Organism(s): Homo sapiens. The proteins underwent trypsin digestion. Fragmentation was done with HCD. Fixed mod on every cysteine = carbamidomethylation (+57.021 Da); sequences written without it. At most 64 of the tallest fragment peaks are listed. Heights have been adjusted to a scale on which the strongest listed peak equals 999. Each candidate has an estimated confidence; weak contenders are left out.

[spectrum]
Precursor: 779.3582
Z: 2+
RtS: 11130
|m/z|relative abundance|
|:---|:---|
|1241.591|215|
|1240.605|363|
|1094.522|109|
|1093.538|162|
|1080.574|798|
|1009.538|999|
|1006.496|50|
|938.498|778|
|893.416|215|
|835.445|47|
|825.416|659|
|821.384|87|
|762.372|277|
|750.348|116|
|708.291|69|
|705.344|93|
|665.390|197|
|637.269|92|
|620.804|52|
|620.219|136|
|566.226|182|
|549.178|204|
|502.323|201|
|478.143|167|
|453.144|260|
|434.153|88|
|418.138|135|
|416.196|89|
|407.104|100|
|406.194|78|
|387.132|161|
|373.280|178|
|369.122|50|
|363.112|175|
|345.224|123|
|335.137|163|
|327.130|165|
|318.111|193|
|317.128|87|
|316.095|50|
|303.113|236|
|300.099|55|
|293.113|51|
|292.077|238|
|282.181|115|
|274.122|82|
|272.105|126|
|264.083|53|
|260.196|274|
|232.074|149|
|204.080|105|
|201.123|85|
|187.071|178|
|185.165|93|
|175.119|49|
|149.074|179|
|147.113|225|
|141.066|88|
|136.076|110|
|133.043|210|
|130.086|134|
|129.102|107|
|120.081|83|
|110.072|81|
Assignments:
- y1+, 147.113
- y2+, 260.196
- y3+, 373.280
- y4+, 502.323
- y5+, 665.390
- y6+, 825.416
- y7+, 938.498
- y8+, 1009.538
- y9+, 1080.574
- y10+, 1240.605
- y10++, 620.804
- b2+, 187.071
- b3+, 318.111
- b4+, 478.143
- b5+, 549.178
- b6+, 620.219
- y1-H2O+, 129.102
- y1-NH3+, 130.086
- b3-H2O+, 300.099
- internal CA-CO, 204.080
- internal CA, 232.074
- internal MC-CO, 264.083
- internal LC, 274.122
- internal MC, 292.077
- internal YE, 293.113
- internal CAA, 303.113
- internal MCA, 363.112
- internal YEI, 406.194
- internal DMC, 407.104
- internal CAAL, 416.196
- internal MCAA, 434.153
- internal CYE, 453.144
- internal LCYE, 566.226
- immonium C(cam), 133.043
- immonium Y, 136.076
Best match: ADMCAALCYEILK
Confidence: secure, 99%
Molecular formula: C66H108N16O21S3 | Bond coverage: 11 of 12 | Source protein: Dedicator of cytokinesis protein 9 (DOCK9, Q9BZ29) | Protein's organism: Homo sapiens | Precursor neutral mass: 1556.702 Da